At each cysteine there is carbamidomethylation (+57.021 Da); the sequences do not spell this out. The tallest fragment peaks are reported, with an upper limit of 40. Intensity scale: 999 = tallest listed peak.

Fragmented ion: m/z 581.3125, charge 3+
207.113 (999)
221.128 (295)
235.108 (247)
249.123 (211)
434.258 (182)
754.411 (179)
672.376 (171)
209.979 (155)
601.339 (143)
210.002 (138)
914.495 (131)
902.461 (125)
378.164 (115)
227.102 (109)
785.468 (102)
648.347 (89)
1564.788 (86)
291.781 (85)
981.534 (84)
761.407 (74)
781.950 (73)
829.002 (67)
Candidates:
  AYADALRPHVVDSSLK: good, 90%
Formula: C77H124N22O24
Calculated mass: 1740.9159 Da
Precursor mass error: -0.1 ppm
Bonds covered: 4 of 15
Protein match: Adenylosuccinate synthetase (purA, B1XIL5)
Protein positions: 191-206
Precursor neutral mass: 1740.916 Da
Residues the ladder does not order: A1-Y2, A3-R7, P8-V10, V11-D12, S13-K16
Fragment ions:
| m/z | ion |
|---|---|
| 207.113 | a2+ |
| 235.108 | b2+ |
| 434.258 | y4+ |
| 648.347 | y6+ |
| 754.411 | y14++ |
| 761.407 | b7+ |
| 981.534 | y9+ |

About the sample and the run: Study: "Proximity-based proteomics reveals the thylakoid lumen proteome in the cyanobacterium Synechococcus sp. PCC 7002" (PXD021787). Organisms in this study: Synechococcus sp. and Picosynechococcus sp. PCC 7002. Conditions of this sample: strain: PCC 7002; material: cells; medium: A+ medium, 37 °C, continuous light; treatment: biotin-phenol 2.5 mM 30 min then H2O2 10 mM 1 min (APEX2 labelling); extract: streptavidin enrichment of biotinylated proteins, on-bead trypsin digest. The proteins underwent trypsin digestion. Data acquired on Q Exactive HF-X. The software merged each recognised isotope cluster into one peak at charge 1.